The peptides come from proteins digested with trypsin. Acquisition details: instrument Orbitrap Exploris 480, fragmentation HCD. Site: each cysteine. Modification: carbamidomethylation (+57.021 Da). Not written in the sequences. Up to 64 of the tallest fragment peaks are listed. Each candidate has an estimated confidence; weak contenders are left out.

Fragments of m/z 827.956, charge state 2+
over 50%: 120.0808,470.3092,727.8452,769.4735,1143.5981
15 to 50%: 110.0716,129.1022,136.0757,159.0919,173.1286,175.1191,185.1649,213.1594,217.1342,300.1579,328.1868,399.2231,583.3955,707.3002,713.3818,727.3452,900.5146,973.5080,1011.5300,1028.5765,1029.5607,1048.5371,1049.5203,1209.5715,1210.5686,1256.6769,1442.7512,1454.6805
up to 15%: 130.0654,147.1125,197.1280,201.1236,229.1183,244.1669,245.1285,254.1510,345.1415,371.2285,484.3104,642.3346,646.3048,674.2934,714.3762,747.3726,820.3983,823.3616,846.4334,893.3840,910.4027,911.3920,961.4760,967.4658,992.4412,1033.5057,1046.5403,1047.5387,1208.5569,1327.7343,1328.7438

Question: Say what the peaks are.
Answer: {"159.0919": "W immonium", "175.1191": "y1", "185.1649": "a2", "197.1280": "internal PV", "201.1236": "internal LD-CO", "213.1594": "b2", "229.1183": "internal LD", "300.1579": "internal LDA", "328.1868": "b3", "371.2285": "a4", "399.2231": "b4", "470.3092": "y4", "583.3955": "y5", "769.4735": "y6", "900.5146": "y7", "1028.5765": "y8", "1143.5981": "y9", "1256.6769": "y10", "1327.7343": "y11", "1328.7438": "y11+i", "1442.7512": "y12"}

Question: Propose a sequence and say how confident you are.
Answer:
1. VLDAIDQMWLPVVR - firm, 99%